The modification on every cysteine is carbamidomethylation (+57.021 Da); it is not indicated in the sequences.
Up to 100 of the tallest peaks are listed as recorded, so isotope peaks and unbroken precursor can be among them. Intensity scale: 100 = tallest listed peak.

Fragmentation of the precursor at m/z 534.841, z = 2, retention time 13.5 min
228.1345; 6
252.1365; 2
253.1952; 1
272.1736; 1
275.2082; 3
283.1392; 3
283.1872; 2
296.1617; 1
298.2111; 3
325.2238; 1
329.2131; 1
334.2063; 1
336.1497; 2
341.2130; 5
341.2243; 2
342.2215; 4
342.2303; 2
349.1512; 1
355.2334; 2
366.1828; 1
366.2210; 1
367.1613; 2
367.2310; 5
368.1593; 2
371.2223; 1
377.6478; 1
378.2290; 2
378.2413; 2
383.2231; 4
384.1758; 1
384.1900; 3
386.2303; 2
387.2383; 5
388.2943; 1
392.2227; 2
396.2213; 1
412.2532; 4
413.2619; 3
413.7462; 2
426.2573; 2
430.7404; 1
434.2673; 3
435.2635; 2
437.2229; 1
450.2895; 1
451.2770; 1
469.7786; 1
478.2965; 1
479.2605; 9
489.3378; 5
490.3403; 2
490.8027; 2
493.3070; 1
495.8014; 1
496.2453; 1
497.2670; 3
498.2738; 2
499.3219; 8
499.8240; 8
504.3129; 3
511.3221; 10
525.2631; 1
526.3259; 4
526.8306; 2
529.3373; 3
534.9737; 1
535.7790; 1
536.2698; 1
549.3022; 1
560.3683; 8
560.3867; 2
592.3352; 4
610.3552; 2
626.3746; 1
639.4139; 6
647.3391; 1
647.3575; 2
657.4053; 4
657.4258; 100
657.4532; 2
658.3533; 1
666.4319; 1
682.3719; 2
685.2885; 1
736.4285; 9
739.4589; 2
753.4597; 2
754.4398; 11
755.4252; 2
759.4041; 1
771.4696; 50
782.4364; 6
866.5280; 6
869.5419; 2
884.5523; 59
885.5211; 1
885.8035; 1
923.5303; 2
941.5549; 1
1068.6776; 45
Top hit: ALLNPATLKK
Confidence in the match: secure, 99%
Competing matches: -
Elemental formula: C49H89N13O13
Monoisotopic mass: 1067.6703 Da
Cleavages seen: 8 of 9
Species: Akkermansia muciniphila
Observed mass: 1067.667 Da
Fragment annotation:
228.13: int(LN)
275.21: y2
283.14: int(NPA)
298.21: b3
329.21: y6++
388.29: y3
396.22: int(LNPA)
412.25: b4
434.27: y8-NH3++
489.34: y4
490.34: y4 iso1
499.32: y9++
499.82: y9++ iso1
511.32: int(PATLK)
526.33: precursor-NH3++
526.83: precursor-NH3++ iso1
560.37: y5
639.41: y6-H2O
657.43: y6
753.46: y7-H2O
754.44: y7-NH3
771.47: y7
884.55: y8
1068.68: precursor

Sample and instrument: The sample is from Akkermansia muciniphila ATCC BAA-835. Conditions of this sample: strain: ATCC BAA-835; treatment: monoculture; medium: BHI base medium; material: cell pellet; time: 24 h. The sample was digested using trypsin. Mass spectrometer used: timsTOF Pro.